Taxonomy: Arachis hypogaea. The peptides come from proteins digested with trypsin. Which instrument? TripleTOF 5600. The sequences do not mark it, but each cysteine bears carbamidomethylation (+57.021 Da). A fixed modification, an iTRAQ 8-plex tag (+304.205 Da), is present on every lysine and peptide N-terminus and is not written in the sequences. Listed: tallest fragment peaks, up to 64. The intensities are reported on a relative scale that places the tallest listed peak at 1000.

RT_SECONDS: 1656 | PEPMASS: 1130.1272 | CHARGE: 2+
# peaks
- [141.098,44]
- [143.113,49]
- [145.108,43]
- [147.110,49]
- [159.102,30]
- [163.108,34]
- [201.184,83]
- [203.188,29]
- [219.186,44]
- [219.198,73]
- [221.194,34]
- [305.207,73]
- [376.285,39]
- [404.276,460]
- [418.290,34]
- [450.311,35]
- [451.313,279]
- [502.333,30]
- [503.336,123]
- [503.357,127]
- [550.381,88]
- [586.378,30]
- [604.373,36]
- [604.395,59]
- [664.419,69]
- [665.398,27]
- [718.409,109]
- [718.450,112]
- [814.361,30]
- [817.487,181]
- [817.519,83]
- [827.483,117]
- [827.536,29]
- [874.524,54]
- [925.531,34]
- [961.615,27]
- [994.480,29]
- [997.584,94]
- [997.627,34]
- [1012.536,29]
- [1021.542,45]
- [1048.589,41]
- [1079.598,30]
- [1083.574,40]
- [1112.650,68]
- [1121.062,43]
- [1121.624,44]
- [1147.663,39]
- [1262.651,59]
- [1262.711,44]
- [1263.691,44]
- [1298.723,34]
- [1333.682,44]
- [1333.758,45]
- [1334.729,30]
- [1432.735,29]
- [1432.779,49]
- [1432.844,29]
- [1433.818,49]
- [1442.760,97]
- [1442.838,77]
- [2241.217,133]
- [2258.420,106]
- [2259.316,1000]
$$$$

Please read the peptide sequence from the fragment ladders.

Precursor: m/z 1130.1272; charge: 2+; neutral mass: 2258.240 Da.

Starting from water plus a proton (19.018), the y series reads from the C-terminus:
y1 451.313: +432.295 = K(+304.21)
y2 550.381: +99.068 = V
y3 664.419: +114.038 = N
y4 827.483: +163.064 = Y
y6 997.584: +170.101 = a gap consistent with A + V, or G + L/I
y 1298.723: +301.139 = a gap that this step does not resolve
y 1442.760: +144.037 = a gap consistent with G + S
The last y ion falls 816.49 short of MH+, which corresponds to a gap that this step does not resolve

Start at 1.007 (a proton) and follow the b series from the N-terminus:
b1 404.276: +403.269 = V with the terminal +304.21
b2 503.357: +99.081 = V
b3 604.395: +101.038 = T
b4 718.450: +114.055 = N
b5 817.519: +99.069 = V
b6 874.524: +57.005 = G
b8 1048.589: +174.065 = maybe S + S
b9 1147.663: +99.074 = V
b 1432.779: +285.116 = a gap that this step does not resolve

From b 874.524, y 1298.723 and the neutral mass: 87.01 = S
From b 1048.589, y 1298.723 and the neutral mass: 87.06 = S
From b 1147.663, y 997.584 and the neutral mass: 115.01 = D

Reading, N- to C-terminus: VVTNVGSSVD<gap 170.101>YNVK (unresolved stretches are given as masses).

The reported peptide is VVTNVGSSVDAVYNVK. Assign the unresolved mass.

AV weighs 170.106, for the gap of 170.101.
Total: 2258.273 Da calculated, 2258.240 Da from the precursor.

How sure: 0.99
Fragment matches: a1 = 376.285, b1 = 404.276, y1 = 451.313, b2 = 503.357, y2 = 550.381, b3-H2O = 586.378, b3 = 604.395, y3 = 664.419, b4 = 718.450, b5 = 817.519, y4 = 827.483, b6 = 874.524, y6 = 997.584, b8 = 1048.589, p-NH3++ = 1121.624, b9 = 1147.663, b10 = 1262.711, y9 = 1298.723, b12 = 1432.779, y11 = 1442.760